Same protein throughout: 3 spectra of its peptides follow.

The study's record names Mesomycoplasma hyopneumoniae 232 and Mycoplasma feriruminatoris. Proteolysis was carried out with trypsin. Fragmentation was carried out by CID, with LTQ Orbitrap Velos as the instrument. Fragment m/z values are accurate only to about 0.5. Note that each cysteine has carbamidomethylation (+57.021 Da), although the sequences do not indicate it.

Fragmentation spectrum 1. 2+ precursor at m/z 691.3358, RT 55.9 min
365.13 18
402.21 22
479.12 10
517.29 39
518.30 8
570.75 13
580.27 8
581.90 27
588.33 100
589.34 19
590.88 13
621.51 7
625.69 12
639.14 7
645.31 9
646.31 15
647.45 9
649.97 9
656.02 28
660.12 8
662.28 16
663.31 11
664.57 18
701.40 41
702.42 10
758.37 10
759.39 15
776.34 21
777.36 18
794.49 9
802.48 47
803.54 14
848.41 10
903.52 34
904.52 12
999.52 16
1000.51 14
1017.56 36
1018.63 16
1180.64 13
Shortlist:
1. NSYNTTIADLNR (confidence 99%)
Identified fragments: [(365.13, "b3+"), (402.21, "y3+"), (479.12, "b4+"), (517.29, "y4+"), (518.30, "y4+ iso1"), (580.27, "b5+"), (588.33, "y5+"), (589.34, "y5+ iso1"), (590.88, "y10++"), (701.40, "y6+"), (702.42, "y6+ iso1"), (776.34, "b7-H2O+"), (794.49, "b7+"), (802.48, "y7+"), (803.54, "y7+ iso1"), (848.41, "b8-NH3+"), (903.52, "y8+"), (904.52, "y8+ iso1"), (999.52, "y9-H2O+"), (1017.56, "y9+"), (1018.63, "y9+ iso1"), (1180.64, "y10+")]

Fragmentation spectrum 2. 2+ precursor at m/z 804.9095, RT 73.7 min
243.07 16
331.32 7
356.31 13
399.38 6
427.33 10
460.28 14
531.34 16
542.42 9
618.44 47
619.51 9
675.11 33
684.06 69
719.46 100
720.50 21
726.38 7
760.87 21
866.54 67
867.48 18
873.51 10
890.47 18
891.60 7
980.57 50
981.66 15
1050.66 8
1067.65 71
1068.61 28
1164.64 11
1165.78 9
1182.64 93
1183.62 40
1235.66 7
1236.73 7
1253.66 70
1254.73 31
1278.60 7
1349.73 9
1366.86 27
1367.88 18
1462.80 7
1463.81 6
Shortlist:
1. LELADSNFTSAEALK (confidence 99%)
Identified fragments: [(243.07, "b2+"), (331.32, "y3+"), (356.31, "b3+"), (399.38, "a4+"), (427.33, "b4+"), (460.28, "y4+"), (531.34, "y5+"), (542.42, "b5+"), (618.44, "y6+"), (619.51, "y6+ iso1"), (675.11, "y13-H2O++"), (684.06, "y13++"), (719.46, "y7+"), (720.50, "y7+ iso1"), (726.38, "b7-NH3+"), (866.54, "y8+"), (867.48, "y8+ iso1"), (873.51, "b8-NH3+"), (890.47, "b8+"), (891.60, "b8+ iso1"), (980.57, "y9+"), (981.66, "y9+ iso1"), (1067.65, "y10+"), (1068.61, "y10+ iso1"), (1164.64, "y11-H2O+"), (1165.78, "y11-H2O+ iso1"), (1182.64, "y11+"), (1183.62, "y11+ iso1"), (1235.66, "y12-H2O+"), (1253.66, "y12+"), (1254.73, "y12+ iso1"), (1278.60, "b12+"), (1349.73, "b13+"), (1366.86, "y13+"), (1367.88, "y13+ iso1"), (1462.80, "b14+"), (1463.81, "b14+ iso1")]

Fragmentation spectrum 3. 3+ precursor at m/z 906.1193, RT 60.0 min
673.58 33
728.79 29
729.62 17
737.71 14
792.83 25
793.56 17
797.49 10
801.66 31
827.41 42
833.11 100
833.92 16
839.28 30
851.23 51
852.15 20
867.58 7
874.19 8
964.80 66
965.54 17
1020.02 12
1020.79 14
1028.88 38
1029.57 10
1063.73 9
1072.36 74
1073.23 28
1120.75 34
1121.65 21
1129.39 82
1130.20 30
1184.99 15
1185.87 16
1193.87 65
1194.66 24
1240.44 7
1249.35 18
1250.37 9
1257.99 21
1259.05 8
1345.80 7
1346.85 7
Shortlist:
1. TTQENSQNLVQQPKPEQETEIFK (confidence 99%)
Identified fragments: [(673.58, "y11++"), (737.71, "y12++"), (801.66, "y13++"), (851.23, "y14++"), (964.80, "y16++"), (1028.88, "y17++"), (1072.36, "y18++"), (1120.75, "y9+"), (1121.65, "y9+ iso1"), (1129.39, "y19++"), (1193.87, "y20++"), (1257.99, "y21++"), (1345.80, "y11+")]

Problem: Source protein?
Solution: P95 outer membrane protein (P95, Q601C2, Mesomycoplasma hyopneumoniae).

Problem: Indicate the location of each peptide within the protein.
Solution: NSYNTTIADLNR (49-60), TTQENSQNLVQQPKPEQETEIFK (888-910), LELADSNFTSAEALK (965-979).

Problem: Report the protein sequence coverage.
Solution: Residue count: 50 covered of 1144 total (4%).